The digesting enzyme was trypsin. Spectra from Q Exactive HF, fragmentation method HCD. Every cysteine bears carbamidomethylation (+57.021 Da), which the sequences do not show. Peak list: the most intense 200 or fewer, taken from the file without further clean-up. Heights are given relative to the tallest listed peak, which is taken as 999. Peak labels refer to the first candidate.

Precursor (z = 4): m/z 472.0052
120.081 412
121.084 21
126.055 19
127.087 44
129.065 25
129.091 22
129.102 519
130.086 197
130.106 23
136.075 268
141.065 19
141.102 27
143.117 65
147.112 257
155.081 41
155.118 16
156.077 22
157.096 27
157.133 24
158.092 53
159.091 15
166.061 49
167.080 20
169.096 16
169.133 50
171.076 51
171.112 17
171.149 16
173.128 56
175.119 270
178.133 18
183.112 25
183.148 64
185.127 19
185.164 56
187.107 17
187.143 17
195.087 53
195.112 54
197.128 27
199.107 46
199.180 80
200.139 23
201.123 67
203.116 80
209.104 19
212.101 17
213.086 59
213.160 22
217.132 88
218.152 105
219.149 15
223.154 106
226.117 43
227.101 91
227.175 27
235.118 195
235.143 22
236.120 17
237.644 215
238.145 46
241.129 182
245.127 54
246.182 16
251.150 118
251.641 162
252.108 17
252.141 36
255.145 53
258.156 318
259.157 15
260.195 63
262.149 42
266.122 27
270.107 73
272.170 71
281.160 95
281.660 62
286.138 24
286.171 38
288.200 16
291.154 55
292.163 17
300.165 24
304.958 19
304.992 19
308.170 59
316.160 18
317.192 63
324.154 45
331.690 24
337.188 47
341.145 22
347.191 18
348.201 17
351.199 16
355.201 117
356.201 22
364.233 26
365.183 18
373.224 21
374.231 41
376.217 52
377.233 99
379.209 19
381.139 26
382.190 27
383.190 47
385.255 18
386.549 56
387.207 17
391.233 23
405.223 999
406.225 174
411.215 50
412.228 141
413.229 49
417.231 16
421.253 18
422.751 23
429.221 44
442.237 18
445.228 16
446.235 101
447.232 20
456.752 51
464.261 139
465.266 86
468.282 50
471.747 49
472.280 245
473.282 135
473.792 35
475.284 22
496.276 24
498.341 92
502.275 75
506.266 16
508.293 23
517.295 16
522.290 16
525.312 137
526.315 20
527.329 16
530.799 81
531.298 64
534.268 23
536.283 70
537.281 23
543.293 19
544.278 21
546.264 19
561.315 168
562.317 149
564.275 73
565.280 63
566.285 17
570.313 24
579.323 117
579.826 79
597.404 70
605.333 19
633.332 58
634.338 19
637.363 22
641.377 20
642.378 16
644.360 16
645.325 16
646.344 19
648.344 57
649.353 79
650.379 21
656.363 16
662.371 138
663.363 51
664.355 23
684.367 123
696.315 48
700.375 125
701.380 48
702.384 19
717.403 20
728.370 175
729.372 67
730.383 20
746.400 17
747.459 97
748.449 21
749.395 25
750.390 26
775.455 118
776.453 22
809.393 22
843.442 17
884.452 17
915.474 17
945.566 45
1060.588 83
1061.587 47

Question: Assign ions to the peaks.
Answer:
imm. F: 120.081
imm. F 13C: 121.084
y1-H2O: 129.102
y1-NH3: 130.086
y1-H2O 13C: 130.106
GI-CO internal: 143.117
y1: 147.112
GI internal: 171.112
GH internal: 195.087
PP internal: 195.112
PE-CO internal: 199.107
IL-CO internal: 199.180
y2-H2O: 200.139
y2-NH3: 201.123
b3^2: 203.116
HA internal: 209.104
PN(+0.98) internal: 213.086
FP-CO internal: 217.132
y2: 218.152
LH-CO internal: 223.154
PE internal: 227.101
IL internal: 227.175
b2-NH3: 241.129
FP internal: 245.127
LH internal: 251.150
b4^2: 251.641
b4^2 13C: 252.141
b2: 258.156
b2 13C: 259.157
GHA internal: 266.122
PN(+0.98)G internal: 270.107
N(+0.98)GI internal: 286.138
b5^2: 300.165
HIG internal: 308.170
PPE internal: 324.154
y6^2: 331.690
ILH internal: 364.233
IGHA internal: 379.209
PN(+0.98)GI internal: 383.190
y11^3: 386.549
b3: 405.223
b3 13C: 406.225
y4: 412.228
y4 13C: 413.229
GILH internal: 421.253
HIGH internal: 445.228
PN(+0.98)GIL internal: 496.276
b4: 502.275
y5: 525.312
y5 13C: 526.315
y10^2: 530.799
y10^2 13C: 531.298
y15^3: 543.293
y11^2: 579.323
y11^2 13C: 579.826
PN(+0.98)GILH internal: 633.332
PN(+0.98)GILH internal 13C: 634.338
y6: 662.371
a6: 700.375
a6 13C: 701.380
a6 13C2: 702.384
b6: 728.370
b6 13C: 729.372
b6 13C2: 730.383
y7: 775.455
y7 13C: 776.453
y9: 945.566
y10: 1060.588
y10 13C: 1061.587

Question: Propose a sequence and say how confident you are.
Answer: TRFPPEPN(+0.98)GILHIGHAK
Estimated confidence: 0.98

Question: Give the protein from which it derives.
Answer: Glutamine--tRNA ligase (Qars1, Q8BML9), residues 266 to 282.

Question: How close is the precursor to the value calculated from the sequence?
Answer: A theoretical m/z of 472.0074 puts the error at -4.7 ppm.

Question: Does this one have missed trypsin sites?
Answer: 1 altogether: after R2.

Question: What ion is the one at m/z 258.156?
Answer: m/z 258.156 = b2; the first 2 residues (TR), charge 1+.